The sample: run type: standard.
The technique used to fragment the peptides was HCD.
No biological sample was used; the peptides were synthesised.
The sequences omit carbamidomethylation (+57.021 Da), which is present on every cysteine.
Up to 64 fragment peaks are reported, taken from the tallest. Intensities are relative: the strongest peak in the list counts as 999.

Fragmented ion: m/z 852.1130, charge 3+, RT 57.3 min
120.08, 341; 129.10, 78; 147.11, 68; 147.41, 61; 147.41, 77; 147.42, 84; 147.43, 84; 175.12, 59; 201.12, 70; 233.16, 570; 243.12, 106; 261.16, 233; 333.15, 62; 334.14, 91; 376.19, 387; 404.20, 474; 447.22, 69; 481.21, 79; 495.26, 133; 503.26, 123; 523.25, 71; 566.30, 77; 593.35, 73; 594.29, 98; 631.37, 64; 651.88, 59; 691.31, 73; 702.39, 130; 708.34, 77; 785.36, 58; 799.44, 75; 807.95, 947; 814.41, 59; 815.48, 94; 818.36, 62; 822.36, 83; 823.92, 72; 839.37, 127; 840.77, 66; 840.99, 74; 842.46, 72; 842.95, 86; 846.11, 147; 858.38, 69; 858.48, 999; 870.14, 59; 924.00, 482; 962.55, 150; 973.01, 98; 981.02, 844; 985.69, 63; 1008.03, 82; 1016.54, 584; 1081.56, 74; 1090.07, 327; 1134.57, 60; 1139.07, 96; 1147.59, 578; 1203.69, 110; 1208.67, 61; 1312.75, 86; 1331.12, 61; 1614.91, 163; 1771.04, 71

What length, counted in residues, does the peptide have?
The peptide is 22 residues long.

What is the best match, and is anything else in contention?
FLDFANMTPSQVQLFLAKVPCK (confidence 99%)

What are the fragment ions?
120.08 -> imm. F | 129.10 -> y1-H2O | 147.11 -> y1 | 233.16 -> a2 | 261.16 -> b2 | 333.15 -> int(FAN) | 334.14 -> int(DFA) | 376.19 -> b3 | 404.20 -> y3 | 447.22 -> int(LDFA) | 495.26 -> a4 | 503.26 -> y4 | 523.25 -> b4 | 566.30 -> a5 | 594.29 -> b5 | 631.37 -> y5 | 651.88 -> y11²⁺ | 691.31 -> b6-NH3 | 702.39 -> y6 | 708.34 -> b6 | 799.44 -> y14-NH3²⁺ | 807.95 -> y14²⁺ | 815.48 -> y7 | 822.36 -> b7-NH3 | 839.37 -> b7 | 846.11 -> p-H2O³⁺ | 858.48 -> y15²⁺ | 924.00 -> y16²⁺ | 962.55 -> y8 | 981.02 -> y17²⁺ | 1008.03 -> y18-NH3²⁺ | 1016.54 -> y18²⁺ | 1081.56 -> y19-NH3²⁺ | 1090.07 -> y19²⁺ | 1139.07 -> y20-NH3²⁺ | 1147.59 -> y20²⁺ | 1203.69 -> y10 | 1614.91 -> y14